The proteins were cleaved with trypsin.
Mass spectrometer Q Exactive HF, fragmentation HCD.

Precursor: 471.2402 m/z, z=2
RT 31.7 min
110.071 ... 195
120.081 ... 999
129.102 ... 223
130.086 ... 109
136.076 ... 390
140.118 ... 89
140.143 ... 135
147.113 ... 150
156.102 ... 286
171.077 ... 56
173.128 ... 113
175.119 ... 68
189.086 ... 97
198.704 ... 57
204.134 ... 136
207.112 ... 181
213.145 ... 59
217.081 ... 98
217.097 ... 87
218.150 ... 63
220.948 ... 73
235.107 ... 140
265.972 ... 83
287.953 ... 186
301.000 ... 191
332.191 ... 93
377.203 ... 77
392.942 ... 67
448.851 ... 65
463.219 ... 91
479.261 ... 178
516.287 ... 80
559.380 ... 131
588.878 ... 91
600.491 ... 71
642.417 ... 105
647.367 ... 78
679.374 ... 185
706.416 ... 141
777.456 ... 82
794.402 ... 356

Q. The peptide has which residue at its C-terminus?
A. K = lysine.

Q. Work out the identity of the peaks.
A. {"y1": 147.113, "y2": 218.150, "y3": 332.191, "y4": 479.261, "y5": 679.374, "y6": 794.402, "b3": 463.219, "y1-H2O": 129.102, "y1-NH3": 130.086, "a2": 235.107, "immonium F": 120.081}

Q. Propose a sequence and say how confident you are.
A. FDK(lac)FNAK
Posterior probability: 90%
Alternatives: n/a

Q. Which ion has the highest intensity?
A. The peak at m/z 120.081 is immonium F: the immonium ion of phenylalanine.

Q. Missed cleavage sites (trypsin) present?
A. Count: 0.

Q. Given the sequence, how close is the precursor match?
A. m/z calculated: 471.2400. Resulting error: +0.4 ppm.